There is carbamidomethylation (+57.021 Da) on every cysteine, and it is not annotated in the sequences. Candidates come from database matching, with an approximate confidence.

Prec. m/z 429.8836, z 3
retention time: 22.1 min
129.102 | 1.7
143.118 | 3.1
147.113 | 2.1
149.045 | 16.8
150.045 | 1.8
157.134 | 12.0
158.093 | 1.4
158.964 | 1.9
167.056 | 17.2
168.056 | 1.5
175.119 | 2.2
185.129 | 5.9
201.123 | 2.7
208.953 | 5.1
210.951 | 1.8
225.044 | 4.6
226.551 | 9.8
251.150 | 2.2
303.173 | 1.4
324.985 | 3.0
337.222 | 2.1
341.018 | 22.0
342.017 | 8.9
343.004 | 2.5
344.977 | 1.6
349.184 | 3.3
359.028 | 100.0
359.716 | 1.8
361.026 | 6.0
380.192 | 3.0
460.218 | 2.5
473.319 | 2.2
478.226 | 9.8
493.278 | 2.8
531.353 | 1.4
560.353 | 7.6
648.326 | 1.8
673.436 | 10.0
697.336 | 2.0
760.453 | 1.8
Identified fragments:
* 175.12 = y1 +R
* 349.18 = y3 +SS
* 478.23 = y4 +E
* 648.33 = y6 +GI
* 251.15 = b2 +LH
* 380.19 = b3 +E
* 493.28 = b4 +I
* 697.34 = b6 +M(ox)G
* 158.09 = y1-NH3
* 460.22 = y4-H2O
Proposed sequence: LHEIM(ox)GIESSR
Estimated confidence: very likely, 90%
Chemical formula: C53H90N16O19S
Precursor mass error: +0.1 ppm
Intensity explained: 11%
Cleavages seen: 8 of 10
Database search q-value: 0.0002
Neutral mass: 1286.629 Da

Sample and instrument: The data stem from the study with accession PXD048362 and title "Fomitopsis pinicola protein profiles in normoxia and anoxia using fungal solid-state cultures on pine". The biological material was derived from Fomitopsis pinicola. Enzyme: trypsin. What were the spectra measured on? Orbitrap Exploris 480.